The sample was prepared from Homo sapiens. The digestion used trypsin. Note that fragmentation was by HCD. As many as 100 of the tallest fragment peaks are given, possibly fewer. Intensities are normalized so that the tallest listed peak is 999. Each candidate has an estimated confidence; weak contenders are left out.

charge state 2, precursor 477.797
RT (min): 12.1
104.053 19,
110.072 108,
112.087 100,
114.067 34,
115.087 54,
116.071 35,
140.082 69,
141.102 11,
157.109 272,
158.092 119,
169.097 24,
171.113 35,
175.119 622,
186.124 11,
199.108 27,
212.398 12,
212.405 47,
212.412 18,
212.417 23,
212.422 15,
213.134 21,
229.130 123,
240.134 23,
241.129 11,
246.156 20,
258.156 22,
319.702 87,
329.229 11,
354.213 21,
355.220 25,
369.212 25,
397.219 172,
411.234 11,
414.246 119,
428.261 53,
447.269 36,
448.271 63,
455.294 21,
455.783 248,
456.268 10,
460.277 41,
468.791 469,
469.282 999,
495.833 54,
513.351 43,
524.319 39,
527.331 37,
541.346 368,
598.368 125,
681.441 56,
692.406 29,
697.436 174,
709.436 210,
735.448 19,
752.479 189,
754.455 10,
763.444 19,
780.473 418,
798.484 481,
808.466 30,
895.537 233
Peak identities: [(175.119, "y1 +R"), (246.156, "y2 +A"), (414.246, "y4 +PA"), (527.331, "y5 +L"), (598.368, "y6 +A"), (697.436, "y7 +V"), (798.484, "y8 +T"), (258.156, "b2 +RT"), (428.261, "b4 +VA"), (541.346, "b5 +L"), (319.702, "b6(2+) +P"), (709.436, "b7 +A"), (355.220, "b7(2+)"), (780.473, "b8 +A"), (157.109, "y1-18"), (158.092, "y1-17"), (229.130, "y2-17"), (397.219, "y4-17"), (241.129, "b2-17"), (411.234, "b4-17"), (524.319, "b5-17"), (692.406, "b7-17"), (763.444, "b8-17"), (329.229, "a3"), (513.351, "a5"), (681.441, "a7"), (752.479, "a8"), (468.791, "precursor-18(2+)"), (469.282, "precursor-17(2+)"), (141.102, "PA-28 internal"), (169.097, "PA internal"), (171.113, "VA internal"), (240.134, "PAA internal"), (112.087, "imm R-17")]
Candidate: RTVALPAAR (prob. 99%)
Mods: none | Monoisotopic mass: 953.5770 Da | Bond coverage: 8 of 8 | Organism: Homo sapiens | Order not shown by the fragments: none